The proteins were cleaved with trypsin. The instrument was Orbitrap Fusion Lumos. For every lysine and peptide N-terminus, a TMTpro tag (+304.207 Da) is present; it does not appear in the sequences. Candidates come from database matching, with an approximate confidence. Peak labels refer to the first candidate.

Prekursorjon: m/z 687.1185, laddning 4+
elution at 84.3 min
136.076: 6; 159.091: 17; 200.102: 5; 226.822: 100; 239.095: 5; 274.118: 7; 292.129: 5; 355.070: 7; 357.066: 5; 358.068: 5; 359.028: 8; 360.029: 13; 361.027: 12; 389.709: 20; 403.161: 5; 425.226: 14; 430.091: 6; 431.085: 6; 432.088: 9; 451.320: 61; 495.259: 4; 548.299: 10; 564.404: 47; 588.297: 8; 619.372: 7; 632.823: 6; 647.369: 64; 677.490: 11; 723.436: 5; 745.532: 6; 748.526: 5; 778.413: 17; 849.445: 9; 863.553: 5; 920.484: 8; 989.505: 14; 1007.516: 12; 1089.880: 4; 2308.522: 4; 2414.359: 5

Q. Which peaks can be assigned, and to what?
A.
136.08,immonium Y
159.09,immonium W
200.10,internal AQ
274.12,internal SW
292.13,internal QY
451.32,y1
548.30,b3
564.40,y2
619.37,a4
647.37,b4
677.49,y3
748.53,y4
778.41,b5
849.45,b6
863.55,y5
920.48,b7
989.51,b8-H2O
1007.52,b8

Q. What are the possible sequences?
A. DAGVMAASWAQYQAQDALIK (prob. 99%)

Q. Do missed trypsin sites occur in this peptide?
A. None were missed.

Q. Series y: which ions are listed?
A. y1, y2, y3, y4 and y5.